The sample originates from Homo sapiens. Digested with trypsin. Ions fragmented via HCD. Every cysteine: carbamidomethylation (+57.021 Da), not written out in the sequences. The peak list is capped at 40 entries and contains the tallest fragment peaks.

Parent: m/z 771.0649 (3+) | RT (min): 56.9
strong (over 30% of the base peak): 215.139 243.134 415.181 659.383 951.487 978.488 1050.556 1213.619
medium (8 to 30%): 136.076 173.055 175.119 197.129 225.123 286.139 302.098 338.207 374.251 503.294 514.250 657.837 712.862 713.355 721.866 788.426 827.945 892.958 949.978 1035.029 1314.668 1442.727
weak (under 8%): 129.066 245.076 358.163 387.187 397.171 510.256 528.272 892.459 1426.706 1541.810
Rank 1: EIIGDELVQTYVYEGVEAKR
ID confidence: 99%
Alternatives: n/a
Calculated mass: 2310.1743 Da
Mass error: -0.6 ppm
Matched intensity: 91%
Residues whose order the peaks leave open: E1-I2, L7-V8, G15-V16, A18-K19
Annotated peaks:
m/z 175.119: y1 +R
m/z 374.251: y3 +AK
m/z 503.294: y4 +E
m/z 659.383: y6 +GV
m/z 788.426: y7 +E
m/z 951.487: y8 +Y
m/z 1050.556: y9 +V
m/z 1213.619: y10 +Y
m/z 1314.668: y11 +T
m/z 657.837: y11++
m/z 1442.727: y12 +Q
m/z 721.866: y12++
m/z 827.945: y14++ +LV
m/z 892.459: y15++ +E
m/z 949.978: y16++ +D
m/z 978.488: y17++ +G
m/z 1035.029: y18++ +I
m/z 243.134: b2 +EI
m/z 712.862: y12-H2O++
m/z 713.355: y12-NH3++
m/z 225.123: b2-H2O
m/z 338.207: b3-H2O
m/z 510.256: b5-H2O
m/z 215.139: a2
m/z 173.055: internal GD
m/z 245.076: internal DE
m/z 286.139: internal IGD
m/z 302.098: internal GDE
m/z 358.163: internal DEL
m/z 415.181: internal IGDE
m/z 136.076: immonium Y
m/z 892.958: y15++ 13C